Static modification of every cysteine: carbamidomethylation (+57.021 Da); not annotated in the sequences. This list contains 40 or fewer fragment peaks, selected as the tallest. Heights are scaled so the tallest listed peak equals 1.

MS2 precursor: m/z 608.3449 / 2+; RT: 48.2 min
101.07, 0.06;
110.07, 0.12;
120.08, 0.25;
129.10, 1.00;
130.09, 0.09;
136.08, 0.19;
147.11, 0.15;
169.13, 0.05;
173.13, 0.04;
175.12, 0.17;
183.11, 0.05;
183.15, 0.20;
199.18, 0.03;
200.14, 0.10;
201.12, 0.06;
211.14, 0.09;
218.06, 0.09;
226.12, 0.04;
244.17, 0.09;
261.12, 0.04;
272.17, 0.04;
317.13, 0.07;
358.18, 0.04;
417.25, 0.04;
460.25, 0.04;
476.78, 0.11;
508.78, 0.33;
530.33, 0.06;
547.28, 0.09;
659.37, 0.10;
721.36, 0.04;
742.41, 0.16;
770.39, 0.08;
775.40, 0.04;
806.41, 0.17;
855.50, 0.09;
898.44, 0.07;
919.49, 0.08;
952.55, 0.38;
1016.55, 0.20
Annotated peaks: 175.12 = y1 +R, 417.25 = y3 +IE, 530.33 = y4 +L, 659.37 = y5 +E, 806.41 = y6 +M(ox), 919.49 = y7 +L, 460.25 = y7++, 1016.55 = y8 +P, 508.78 = y8++, 200.14 = b2 +AK, 742.41 = y6-CH4SO, 855.50 = y7-CH4SO, 952.55 = y8-CH4SO, 476.78 = y8-CH4SO++, 183.11 = b2-NH3
Matches:
  AKPLM(ox)ELIER - 0.99
Mods: oxidation on M5; Elemental formula: C53H94N14O16S; Calculated mass: 1214.6693 Da; Explained intensity: 40%; Bond coverage: 7 of 9; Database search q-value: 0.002; Protein's organism: Homo sapiens; Residues whose order the peaks leave open: A1-K2, I8-E9

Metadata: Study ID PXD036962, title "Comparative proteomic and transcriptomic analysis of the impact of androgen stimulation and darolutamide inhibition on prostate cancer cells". This sample is of Homo sapiens origin. Experimental condition: strain: VCaP; material: prostate cancer cell line. The proteins were cleaved with trypsin. Setup: Q Exactive Plus, HCD.